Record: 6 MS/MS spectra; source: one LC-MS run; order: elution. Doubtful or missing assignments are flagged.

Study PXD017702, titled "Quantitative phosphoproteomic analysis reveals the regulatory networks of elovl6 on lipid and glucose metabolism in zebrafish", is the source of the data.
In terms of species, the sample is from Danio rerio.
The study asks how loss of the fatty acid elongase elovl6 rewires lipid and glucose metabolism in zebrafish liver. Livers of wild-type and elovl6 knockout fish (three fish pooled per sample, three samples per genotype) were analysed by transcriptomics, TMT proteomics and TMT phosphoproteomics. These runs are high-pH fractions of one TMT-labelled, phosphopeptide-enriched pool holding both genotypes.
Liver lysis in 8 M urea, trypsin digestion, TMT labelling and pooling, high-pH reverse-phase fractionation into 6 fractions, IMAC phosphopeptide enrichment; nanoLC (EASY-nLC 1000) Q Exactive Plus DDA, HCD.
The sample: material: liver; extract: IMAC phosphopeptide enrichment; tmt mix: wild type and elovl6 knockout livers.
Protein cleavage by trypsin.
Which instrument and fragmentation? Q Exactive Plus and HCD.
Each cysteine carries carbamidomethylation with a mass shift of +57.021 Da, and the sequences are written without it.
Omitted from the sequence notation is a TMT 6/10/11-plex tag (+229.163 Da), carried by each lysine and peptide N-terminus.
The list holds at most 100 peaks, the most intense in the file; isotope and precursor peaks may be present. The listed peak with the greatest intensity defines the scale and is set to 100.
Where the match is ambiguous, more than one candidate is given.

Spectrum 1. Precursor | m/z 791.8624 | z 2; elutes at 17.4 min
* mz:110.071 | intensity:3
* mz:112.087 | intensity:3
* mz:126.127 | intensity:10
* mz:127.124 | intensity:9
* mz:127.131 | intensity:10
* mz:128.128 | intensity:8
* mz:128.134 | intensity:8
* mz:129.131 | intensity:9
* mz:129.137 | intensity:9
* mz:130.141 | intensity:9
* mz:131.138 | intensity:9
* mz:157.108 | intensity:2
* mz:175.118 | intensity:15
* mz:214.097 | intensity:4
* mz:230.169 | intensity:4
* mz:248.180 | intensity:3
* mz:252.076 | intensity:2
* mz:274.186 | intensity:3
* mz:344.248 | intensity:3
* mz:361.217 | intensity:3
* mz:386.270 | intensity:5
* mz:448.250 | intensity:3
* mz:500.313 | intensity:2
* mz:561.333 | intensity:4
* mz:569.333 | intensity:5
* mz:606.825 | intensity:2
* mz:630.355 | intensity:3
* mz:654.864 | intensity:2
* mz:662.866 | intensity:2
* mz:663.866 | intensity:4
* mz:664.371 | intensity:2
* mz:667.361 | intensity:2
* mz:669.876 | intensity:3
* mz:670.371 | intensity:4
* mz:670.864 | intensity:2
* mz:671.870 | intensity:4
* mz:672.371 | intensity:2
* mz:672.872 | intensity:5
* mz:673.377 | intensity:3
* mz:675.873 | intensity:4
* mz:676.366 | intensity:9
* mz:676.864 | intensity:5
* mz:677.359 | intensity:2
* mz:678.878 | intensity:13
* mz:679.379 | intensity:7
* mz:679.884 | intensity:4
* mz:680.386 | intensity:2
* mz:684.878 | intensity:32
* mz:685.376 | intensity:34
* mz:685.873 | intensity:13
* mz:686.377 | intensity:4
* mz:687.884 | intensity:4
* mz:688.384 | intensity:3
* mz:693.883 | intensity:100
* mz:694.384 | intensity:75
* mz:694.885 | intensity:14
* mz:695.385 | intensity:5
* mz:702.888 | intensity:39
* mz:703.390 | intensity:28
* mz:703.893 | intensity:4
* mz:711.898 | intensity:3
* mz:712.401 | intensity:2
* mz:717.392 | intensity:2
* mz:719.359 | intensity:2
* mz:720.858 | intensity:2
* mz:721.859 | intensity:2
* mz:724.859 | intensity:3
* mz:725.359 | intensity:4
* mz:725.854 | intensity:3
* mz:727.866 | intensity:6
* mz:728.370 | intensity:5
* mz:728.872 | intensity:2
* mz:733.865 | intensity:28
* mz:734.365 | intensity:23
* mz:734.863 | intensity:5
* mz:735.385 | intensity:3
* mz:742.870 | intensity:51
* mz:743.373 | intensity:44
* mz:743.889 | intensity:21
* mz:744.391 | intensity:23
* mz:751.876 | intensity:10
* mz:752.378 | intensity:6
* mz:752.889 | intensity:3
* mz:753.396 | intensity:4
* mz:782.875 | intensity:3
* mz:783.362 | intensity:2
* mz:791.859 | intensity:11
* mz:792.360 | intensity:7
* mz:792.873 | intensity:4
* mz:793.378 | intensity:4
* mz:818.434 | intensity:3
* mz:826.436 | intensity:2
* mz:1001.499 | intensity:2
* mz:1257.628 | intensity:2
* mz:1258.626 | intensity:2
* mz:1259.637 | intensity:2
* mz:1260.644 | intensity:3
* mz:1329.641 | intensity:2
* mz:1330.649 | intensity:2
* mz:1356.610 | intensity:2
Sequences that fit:
  RNS[Phospho]TSS[Phospho]LSSVR [more likely than not, 80%]
  RNS[Phospho]TS[Phospho]SLSSVR [less likely, 15%]
Too few site-determining ions to place the modification firmly.
Protein match: Protein EFR3 homolog A isoform X1 (efr3a, A0AC58GJ42)
Fragment matches (top candidate): 175.118: y1 +R | 274.186: y2 +V | 361.217: y3 +S | 448.250: y4 +S | 561.333: y5 +L | 386.270: b1 +R | 500.313: b2 +N | 157.108: y1-18 | 630.355: y6-98 | 717.392: y7-98 | 818.434: y8-98 | 569.333: b3-98 | 742.870: prec-98(2+) | 791.859: prec(2+) | 112.087: Imm-R-17 | 230.169: cleaved tag | 126.127: tag reporter | 127.124: tag reporter | 127.131: tag reporter | 128.128: tag reporter | 128.134: tag reporter | 129.131: tag reporter | 129.137: tag reporter | 130.141: tag reporter | 131.138: tag reporter | 743.373: prec-98(2+)+i | 792.360: prec(2+)+i

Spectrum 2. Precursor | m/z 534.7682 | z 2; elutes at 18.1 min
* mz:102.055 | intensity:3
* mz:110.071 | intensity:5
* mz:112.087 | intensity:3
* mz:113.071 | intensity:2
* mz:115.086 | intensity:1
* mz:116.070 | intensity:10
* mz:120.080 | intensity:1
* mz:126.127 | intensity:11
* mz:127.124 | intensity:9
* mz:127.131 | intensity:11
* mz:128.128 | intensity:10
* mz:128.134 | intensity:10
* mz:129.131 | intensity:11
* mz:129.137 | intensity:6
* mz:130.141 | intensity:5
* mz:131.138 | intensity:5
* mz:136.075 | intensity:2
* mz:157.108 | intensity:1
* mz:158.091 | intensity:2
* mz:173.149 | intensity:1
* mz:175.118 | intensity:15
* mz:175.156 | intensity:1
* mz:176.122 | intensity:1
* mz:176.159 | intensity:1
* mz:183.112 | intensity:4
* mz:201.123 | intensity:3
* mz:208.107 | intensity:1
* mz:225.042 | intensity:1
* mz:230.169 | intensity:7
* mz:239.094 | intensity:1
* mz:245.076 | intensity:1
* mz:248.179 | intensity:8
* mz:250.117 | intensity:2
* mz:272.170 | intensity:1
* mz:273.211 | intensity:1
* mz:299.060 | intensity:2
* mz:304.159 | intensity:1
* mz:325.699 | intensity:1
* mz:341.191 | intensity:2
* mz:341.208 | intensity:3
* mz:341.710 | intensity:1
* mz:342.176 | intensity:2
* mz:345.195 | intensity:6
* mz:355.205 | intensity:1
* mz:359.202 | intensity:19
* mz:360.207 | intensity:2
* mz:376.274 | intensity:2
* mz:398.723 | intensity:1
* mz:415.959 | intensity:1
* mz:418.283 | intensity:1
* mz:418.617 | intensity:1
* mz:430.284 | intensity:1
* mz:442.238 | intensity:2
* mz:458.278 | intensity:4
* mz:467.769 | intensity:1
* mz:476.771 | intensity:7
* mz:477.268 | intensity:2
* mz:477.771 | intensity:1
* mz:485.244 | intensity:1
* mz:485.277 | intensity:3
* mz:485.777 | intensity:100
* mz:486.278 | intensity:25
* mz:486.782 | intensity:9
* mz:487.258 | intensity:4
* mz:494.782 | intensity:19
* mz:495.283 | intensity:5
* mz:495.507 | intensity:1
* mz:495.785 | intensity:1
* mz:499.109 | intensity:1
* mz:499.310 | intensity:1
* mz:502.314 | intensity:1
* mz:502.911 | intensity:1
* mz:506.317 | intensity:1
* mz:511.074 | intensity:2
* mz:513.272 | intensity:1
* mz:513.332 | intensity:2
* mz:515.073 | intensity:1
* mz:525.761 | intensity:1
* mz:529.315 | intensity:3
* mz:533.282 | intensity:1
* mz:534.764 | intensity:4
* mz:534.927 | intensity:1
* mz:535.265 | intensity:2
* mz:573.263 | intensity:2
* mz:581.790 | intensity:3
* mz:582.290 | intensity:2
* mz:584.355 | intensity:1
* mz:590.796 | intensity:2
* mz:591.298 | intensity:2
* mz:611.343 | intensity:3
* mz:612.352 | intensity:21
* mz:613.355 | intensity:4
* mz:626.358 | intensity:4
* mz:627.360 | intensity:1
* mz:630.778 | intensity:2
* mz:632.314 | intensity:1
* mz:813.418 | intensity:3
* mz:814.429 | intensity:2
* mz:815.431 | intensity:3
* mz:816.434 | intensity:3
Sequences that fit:
  DLAT[Phospho]PSR [almost certain, 98%]
Protein match: Pre-mRNA-splicing factor ATP-dependent RNA helicase PRP16 isoform X1 (dhx38, A0AC58FXY9)
Fragment matches: 175.118: y1 +R | 359.202: y3 +PS | 345.195: b1 +D | 458.278: b2 +L | 529.315: b3 +A | 157.108: y1-18 | 158.091: y1-17 | 341.191: y3-18 | 342.176: y3-17 | 442.238: y4-98 | 513.272: y5-98 | 626.358: y6-98 | 612.352: b4-98 | 430.284: a2 | 485.777: prec-98(2+) | 525.761: prec-18(2+) | 534.764: prec(2+) | 112.087: Imm-R-17 | 230.169: cleaved tag | 126.127: tag reporter | 127.124: tag reporter | 127.131: tag reporter | 128.128: tag reporter | 128.134: tag reporter | 129.131: tag reporter | 129.137: tag reporter | 130.141: tag reporter | 131.138: tag reporter | 176.122: y1+i | 360.207: y3+i | 486.278: prec-98(2+)+i | 486.782: prec-98(2+)+2i | 535.265: prec(2+)+i | 613.355: b4-98+i | 627.360: y6-98+i

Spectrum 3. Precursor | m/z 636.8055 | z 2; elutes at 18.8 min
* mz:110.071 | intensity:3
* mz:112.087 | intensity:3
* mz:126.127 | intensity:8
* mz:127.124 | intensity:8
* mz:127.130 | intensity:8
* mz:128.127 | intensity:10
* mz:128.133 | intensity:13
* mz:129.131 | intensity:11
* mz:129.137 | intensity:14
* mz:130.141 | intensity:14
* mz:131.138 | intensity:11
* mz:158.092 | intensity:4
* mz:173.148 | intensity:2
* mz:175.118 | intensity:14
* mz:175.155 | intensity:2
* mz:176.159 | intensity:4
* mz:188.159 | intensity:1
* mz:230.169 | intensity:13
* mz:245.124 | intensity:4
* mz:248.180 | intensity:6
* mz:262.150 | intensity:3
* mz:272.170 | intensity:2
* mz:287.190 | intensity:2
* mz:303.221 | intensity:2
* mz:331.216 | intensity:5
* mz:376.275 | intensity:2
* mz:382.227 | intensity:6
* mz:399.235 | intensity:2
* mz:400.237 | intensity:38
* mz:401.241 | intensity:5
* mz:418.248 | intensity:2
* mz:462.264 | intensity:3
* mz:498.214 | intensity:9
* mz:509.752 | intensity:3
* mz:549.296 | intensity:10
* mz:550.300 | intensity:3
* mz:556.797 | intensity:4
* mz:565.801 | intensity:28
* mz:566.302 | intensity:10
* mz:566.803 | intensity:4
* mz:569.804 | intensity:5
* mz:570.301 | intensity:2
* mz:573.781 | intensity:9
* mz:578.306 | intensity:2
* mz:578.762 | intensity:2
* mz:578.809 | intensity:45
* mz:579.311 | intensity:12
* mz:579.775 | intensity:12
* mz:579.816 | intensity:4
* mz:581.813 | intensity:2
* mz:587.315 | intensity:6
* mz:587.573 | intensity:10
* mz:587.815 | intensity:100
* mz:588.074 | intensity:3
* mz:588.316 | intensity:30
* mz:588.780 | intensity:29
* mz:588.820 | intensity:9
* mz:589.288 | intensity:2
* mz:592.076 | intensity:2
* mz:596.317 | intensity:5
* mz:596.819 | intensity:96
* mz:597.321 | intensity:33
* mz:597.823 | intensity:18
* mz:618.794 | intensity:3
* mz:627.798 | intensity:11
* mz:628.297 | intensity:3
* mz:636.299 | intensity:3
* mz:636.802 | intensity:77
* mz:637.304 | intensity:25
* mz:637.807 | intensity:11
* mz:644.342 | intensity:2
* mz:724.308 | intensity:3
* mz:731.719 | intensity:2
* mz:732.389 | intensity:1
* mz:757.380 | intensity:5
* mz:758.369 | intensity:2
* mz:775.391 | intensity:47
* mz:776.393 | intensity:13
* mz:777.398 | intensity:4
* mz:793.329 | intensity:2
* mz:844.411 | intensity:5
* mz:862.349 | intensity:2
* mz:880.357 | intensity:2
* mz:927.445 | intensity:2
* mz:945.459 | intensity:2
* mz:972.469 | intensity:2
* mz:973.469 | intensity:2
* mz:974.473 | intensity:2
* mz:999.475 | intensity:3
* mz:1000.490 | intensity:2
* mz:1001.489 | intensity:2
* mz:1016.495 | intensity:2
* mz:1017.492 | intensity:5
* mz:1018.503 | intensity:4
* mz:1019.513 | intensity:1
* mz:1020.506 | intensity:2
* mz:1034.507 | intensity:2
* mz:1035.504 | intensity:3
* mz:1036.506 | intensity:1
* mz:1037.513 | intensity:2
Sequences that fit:
  TS[Phospho]PESSLSR [almost certain, 99%]
Protein match: ubiquitinyl hydrolase 1 (usp19, A0A8M2B997)
Fragment matches: 175.118: y1 +R | 262.150: y2 +S | 462.264: y4 +SL | 549.296: y5 +S | 775.391: y7 +PE | 331.216: b1 +T | 498.214: b2 +S[Phospho] | 724.308: b4 +PE | 158.092: y1-17 | 245.124: y2-17 | 757.380: y7-18 | 758.369: y7-17 | 844.411: y8-98 | 400.237: b2-98 | 793.329: b5-18 | 880.357: b6-18 | 303.221: a1 | 587.815: prec-98(2+) | 627.798: prec-18(2+) | 636.802: prec(2+) | 112.087: Imm-R-17 | 230.169: cleaved tag | 126.127: tag reporter | 127.124: tag reporter | 127.130: tag reporter | 128.127: tag reporter | 128.133: tag reporter | 129.131: tag reporter | 129.137: tag reporter | 130.141: tag reporter | 131.138: tag reporter | 401.241: b2-98+i | 550.300: y5+i | 588.316: prec-98(2+)+i | 588.820: prec-98(2+)+2i | 628.297: prec-18(2+)+i | 637.304: prec(2+)+i | 637.807: prec(2+)+2i | 776.393: y7+i | 777.398: y7+2i

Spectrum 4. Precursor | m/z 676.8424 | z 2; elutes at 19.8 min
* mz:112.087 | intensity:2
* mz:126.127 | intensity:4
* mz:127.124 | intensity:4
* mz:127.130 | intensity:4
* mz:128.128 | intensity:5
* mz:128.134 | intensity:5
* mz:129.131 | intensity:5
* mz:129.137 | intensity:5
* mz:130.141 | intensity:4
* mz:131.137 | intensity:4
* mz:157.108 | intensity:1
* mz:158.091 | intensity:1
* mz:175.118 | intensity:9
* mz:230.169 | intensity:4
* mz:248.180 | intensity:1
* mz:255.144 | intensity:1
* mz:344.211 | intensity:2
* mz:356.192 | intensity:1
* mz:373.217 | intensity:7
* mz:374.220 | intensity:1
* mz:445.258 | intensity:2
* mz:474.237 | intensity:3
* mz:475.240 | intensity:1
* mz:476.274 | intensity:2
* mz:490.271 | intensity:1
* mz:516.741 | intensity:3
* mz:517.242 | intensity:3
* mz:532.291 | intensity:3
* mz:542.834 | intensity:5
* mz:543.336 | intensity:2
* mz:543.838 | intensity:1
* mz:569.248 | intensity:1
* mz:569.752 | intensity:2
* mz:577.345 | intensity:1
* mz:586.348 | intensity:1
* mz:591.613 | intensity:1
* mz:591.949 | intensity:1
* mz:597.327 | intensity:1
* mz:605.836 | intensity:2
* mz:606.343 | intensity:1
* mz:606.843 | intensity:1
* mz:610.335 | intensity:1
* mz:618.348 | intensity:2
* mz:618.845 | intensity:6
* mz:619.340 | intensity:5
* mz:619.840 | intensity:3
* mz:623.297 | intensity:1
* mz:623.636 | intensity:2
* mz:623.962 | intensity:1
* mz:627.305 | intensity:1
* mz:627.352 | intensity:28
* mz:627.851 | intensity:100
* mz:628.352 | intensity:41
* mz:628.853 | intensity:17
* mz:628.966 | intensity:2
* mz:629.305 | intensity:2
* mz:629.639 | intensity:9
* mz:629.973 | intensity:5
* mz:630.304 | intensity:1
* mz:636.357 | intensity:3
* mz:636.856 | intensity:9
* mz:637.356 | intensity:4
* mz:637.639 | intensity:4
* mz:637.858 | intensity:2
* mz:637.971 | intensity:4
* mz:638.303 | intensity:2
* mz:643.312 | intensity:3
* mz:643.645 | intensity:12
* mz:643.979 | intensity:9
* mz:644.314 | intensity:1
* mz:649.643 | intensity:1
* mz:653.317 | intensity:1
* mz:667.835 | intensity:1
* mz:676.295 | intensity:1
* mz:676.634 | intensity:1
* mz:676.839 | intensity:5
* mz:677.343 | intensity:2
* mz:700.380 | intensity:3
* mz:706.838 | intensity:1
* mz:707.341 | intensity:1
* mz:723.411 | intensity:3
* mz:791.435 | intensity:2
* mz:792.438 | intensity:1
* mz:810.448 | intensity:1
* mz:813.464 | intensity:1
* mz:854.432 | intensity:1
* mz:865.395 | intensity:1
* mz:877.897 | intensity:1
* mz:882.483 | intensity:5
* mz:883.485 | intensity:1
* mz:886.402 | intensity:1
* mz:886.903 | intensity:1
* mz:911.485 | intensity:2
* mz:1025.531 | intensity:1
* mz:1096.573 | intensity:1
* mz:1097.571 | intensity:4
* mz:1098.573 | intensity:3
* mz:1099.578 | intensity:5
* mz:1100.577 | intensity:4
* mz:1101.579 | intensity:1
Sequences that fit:
  NTSPALS[Phospho]PTR [almost certain, 99%]
Protein match: Msx2-interacting protein (si:ch1073-335m2.2, F1Q618)
Fragment matches: 175.118: y1 +R | 373.217: y3 +PT | 344.211: b1 +N | 445.258: b2 +T | 532.291: b3 +S | 700.380: b5 +PA | 813.464: b6 +L | 157.108: y1-18 | 158.091: y1-17 | 356.192: y3-17 | 723.411: y7-98 | 810.448: y8-98 | 911.485: y9-98 | 882.483: b7-98 | 627.851: prec-98(2+) | 667.835: prec-18(2+) | 676.839: prec(2+) | 112.087: Imm-R-17 | 230.169: cleaved tag | 126.127: tag reporter | 127.124: tag reporter | 127.130: tag reporter | 128.128: tag reporter | 128.134: tag reporter | 129.131: tag reporter | 129.137: tag reporter | 130.141: tag reporter | 131.137: tag reporter | 374.220: y3+i | 628.352: prec-98(2+)+i | 628.853: prec-98(2+)+2i | 677.343: prec(2+)+i | 883.485: b7-98+i

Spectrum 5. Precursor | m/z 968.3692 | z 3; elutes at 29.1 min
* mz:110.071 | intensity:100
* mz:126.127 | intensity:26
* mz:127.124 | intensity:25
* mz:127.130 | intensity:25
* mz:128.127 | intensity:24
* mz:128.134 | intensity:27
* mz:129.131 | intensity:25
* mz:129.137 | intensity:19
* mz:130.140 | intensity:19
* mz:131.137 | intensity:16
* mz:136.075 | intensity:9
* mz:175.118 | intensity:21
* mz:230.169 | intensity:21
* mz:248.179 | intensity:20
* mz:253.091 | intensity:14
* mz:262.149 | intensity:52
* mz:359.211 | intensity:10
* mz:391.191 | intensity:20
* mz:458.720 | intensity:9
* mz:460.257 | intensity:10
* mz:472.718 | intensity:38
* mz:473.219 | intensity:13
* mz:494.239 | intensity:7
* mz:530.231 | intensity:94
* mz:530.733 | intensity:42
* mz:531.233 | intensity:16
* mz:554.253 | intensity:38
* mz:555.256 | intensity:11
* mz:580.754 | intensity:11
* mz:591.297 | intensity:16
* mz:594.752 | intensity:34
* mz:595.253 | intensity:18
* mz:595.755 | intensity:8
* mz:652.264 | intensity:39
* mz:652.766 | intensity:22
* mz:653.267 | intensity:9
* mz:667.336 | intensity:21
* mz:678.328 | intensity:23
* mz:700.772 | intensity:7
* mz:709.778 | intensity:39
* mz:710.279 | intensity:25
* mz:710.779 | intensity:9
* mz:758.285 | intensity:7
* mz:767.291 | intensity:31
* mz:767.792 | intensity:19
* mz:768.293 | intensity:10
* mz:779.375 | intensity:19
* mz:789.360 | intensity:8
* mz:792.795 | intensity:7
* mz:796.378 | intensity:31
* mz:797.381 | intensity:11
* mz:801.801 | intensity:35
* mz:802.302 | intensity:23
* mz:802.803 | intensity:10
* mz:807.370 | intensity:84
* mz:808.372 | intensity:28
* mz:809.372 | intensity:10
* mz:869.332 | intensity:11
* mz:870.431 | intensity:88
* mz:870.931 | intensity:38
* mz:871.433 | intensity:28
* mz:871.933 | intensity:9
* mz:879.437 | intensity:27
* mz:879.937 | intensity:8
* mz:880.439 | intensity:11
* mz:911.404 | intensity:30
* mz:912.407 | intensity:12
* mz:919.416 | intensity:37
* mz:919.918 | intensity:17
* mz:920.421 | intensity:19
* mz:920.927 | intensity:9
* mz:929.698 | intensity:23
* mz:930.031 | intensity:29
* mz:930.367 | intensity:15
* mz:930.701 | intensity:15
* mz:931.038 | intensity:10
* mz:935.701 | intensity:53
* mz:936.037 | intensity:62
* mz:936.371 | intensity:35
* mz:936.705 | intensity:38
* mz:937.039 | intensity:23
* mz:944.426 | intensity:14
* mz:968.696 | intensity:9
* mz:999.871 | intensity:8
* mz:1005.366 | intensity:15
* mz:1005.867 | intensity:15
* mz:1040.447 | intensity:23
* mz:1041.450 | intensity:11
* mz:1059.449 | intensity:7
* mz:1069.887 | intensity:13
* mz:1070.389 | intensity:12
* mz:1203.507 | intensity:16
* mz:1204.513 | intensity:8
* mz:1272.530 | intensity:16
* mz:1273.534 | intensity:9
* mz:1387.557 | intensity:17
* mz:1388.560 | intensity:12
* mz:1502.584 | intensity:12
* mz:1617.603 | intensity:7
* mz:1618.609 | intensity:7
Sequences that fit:
  ETMSEHDEDDDS[Phospho]YEDEIYESR [almost certain, 99%]
Protein match: Tight junction protein 1 isoform X1 (tjp1b, A0AC58IYV1)
Fragment matches: 175.118: y1 +R | 262.149: y2 +S | 391.191: y3 +E | 554.253: y4 +Y | 667.336: y5 +I | 796.378: y6 +E | 911.404: y7 +D | 1040.447: y8 +E | 1203.507: y9 +Y | 359.211: b1 +E | 460.257: b2 +T | 591.297: b3 +M | 678.328: b4 +S | 807.370: b5 +E | 944.426: b6 +H | 472.718: b6(2+) | 1059.449: b7 +D | 530.231: b7(2+) | 594.752: b8(2+) +E | 652.264: b9(2+) +D | 709.778: b10(2+) +D | 767.291: b11(2+) +D | 1272.530: y10-98 | 1387.557: y11-98 | 1502.584: y12-98 | 1617.603: y13-98 | 999.871: y16-98(2+) | 789.360: b5-18 | 700.772: b10-18(2+) | 758.285: b11-18(2+) | 801.801: b12-98(2+) | 1005.366: b15-98(2+) | 1069.887: b16-98(2+) | 779.375: a5 | 935.701: prec-98(3+) | 253.091: int. HD | 110.071: Imm-H | 136.075: Imm-Y | 230.169: cleaved tag | 126.127: tag reporter | 127.124: tag reporter | 127.130: tag reporter | 128.127: tag reporter | 128.134: tag reporter | 129.131: tag reporter | 129.137: tag reporter | 130.140: tag reporter | 131.137: tag reporter | 473.219: b6(2+)+i | 530.733: b7(2+)+i | 531.233: b7(2+)+2i | 555.256: y4+i | 595.253: b8(2+)+i | 595.755: b8(2+)+2i | 652.766: b9(2+)+i | 653.267: b9(2+)+2i | 710.279: b10(2+)+i | 710.779: b10(2+)+2i | 767.792: b11(2+)+i | 768.293: b11(2+)+2i | 797.381: y6+i | 802.302: b12-98(2+)+i | 802.803: b12-98(2+)+2i | 808.372: b5+i | 809.372: b5+2i | 912.407: y7+i | 936.037: prec-98(3+)+i | 936.371: prec-98(3+)+2i | 936.705: prec-98(3+)+3i | 1005.867: b15-98(2+)+i | 1041.450: y8+i | 1070.389: b16-98(2+)+i | 1204.513: y9+i | 1273.534: y10-98+i | 1388.560: y11-98+i | 1618.609: y13-98+i

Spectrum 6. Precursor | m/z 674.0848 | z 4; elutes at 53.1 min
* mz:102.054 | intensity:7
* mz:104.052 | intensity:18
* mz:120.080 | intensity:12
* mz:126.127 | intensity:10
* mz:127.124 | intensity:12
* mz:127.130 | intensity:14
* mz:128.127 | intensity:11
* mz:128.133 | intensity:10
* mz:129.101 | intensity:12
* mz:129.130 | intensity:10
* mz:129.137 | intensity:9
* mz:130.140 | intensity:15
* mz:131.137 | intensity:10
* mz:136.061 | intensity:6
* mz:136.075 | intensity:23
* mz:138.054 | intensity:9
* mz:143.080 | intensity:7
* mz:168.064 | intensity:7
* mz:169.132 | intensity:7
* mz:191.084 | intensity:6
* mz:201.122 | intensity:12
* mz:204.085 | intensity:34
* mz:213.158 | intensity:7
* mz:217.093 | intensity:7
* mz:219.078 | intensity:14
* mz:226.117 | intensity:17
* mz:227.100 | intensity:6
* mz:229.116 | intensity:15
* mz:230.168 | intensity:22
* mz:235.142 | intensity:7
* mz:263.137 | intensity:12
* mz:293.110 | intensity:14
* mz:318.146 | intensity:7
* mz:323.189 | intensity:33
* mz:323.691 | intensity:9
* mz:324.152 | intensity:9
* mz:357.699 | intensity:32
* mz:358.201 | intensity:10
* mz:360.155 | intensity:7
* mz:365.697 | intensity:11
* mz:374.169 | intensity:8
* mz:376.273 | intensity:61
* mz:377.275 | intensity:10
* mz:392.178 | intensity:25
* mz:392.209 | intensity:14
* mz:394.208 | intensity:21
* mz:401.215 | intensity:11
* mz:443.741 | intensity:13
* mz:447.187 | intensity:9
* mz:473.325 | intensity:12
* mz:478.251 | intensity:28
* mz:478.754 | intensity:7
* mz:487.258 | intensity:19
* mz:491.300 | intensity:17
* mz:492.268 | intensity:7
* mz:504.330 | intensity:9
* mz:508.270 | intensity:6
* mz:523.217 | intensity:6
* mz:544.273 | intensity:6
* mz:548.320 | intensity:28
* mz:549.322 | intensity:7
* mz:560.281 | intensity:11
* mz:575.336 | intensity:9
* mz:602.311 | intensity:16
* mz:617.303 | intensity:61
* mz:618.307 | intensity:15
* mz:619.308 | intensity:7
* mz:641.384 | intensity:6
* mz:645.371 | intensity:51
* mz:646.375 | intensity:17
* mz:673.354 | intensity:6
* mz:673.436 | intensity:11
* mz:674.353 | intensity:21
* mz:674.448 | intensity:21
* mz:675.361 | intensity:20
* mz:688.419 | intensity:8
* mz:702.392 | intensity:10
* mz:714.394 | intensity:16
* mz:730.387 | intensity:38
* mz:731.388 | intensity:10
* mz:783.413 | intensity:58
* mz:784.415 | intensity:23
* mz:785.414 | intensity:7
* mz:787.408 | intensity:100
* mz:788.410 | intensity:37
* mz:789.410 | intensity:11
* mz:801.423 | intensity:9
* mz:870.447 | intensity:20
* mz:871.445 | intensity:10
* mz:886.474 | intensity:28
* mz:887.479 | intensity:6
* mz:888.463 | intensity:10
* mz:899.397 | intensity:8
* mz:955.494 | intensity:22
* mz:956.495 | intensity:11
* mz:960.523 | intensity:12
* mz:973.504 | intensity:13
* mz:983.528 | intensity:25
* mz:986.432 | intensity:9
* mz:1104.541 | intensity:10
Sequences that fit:
  SEGGGLGVSMVEYVLSSS[Phospho]PGDK [almost certain, 99%]
Protein match: Pumilio homolog 2 (pum2, A0A8M1NFM3)
Fragment matches: 376.273: y1 +K | 491.300: y2 +D | 548.320: y3 +G | 645.371: y4 +P | 323.189: y4(2+) | 899.397: y6 +SS[Phospho] | 986.432: y7 +S | 560.281: b4 | 617.303: b5 +G | 730.387: b6 +L | 787.408: b7 +G | 886.474: b8 +V | 973.504: b9 +S | 1104.541: b10 +M | 714.394: y5-98 | 357.699: y5-98(2+) | 801.423: y6-98 | 401.215: y6-98(2+) | 888.463: y7-98 | 955.494: b9-18 | 702.392: a6 | 191.084: int. SM-28 | 201.122: int. LS | 213.158: int. VL | 219.078: int. SM | 229.116: int. VE | 235.142: int. YV-28 | 263.137: int. YV | 293.110: int. EY | 318.146: int. VSM | 360.155: int. MVE | 374.169: int. VEY-18 | 392.178: int. VEY | 447.187: int. SMVE | 523.217: int. MVEY | 102.054: Imm-E | 104.052: Imm-M | 136.075: Imm-Y | 230.168: cleaved tag | 126.127: tag reporter | 127.124: tag reporter | 127.130: tag reporter | 128.127: tag reporter | 128.133: tag reporter | 129.130: tag reporter | 129.137: tag reporter | 130.140: tag reporter | 131.137: tag reporter | 323.691: y4(2+)+i | 358.201: y5-98(2+)+i | 377.275: y1+i | 549.322: y3+i | 618.307: b5+i | 619.308: b5+2i | 646.375: y4+i | 731.388: b6+i | 788.410: b7+i | 789.410: b7+2i | 887.479: b8+i | 956.495: b9-18+i